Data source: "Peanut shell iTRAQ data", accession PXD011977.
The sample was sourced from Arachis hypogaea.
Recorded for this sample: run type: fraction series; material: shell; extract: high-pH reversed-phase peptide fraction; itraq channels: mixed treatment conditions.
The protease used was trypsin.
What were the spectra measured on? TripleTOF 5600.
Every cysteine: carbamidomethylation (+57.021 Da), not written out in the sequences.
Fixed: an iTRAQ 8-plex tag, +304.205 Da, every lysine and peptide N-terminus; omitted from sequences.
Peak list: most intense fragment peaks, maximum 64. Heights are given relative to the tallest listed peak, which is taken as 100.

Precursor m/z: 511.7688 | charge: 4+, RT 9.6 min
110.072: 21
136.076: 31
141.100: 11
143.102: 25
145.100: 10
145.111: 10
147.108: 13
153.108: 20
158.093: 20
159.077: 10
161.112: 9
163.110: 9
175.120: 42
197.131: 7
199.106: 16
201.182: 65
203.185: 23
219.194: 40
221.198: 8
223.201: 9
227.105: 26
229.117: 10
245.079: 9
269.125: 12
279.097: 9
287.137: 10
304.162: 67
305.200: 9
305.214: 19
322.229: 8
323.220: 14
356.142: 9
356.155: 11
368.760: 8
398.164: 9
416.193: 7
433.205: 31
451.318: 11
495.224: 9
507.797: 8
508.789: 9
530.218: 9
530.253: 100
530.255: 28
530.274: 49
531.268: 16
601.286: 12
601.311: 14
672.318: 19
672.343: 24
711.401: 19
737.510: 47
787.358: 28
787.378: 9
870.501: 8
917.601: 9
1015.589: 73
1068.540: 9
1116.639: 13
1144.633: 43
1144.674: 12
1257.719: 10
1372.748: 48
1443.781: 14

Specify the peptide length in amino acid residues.
Residue count: 12.

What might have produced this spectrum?
KYDEIDAAPEER
How sure: confident

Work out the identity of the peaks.
136.076 is imm Y; 158.093 is y1-NH3; 175.120 is y1; 229.117 is int ID; 279.097 is int YD; 287.137 is y2-NH3; 304.162 is y2; 305.214 is whole tag; 356.142 is int PEE; 433.205 is y3; 530.255 is y4; 601.286 is y5; 672.343 is y6; 737.510 is b1; 787.358 is y7; 1015.589 is b3; 1116.639 is a4; 1144.633 is b4; 1257.719 is b5; 1372.748 is b6; 1443.781 is b7

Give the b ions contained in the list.
b1, b3, b4, b5, b6 and b7.

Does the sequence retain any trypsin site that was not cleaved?
Cleavage did not occur after K1; the total is 1.

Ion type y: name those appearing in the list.
y1, y2, y3, y4, y5, y6 and y7.

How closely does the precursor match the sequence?
m/z calculated: 511.7756. Resulting error: -13.3 ppm.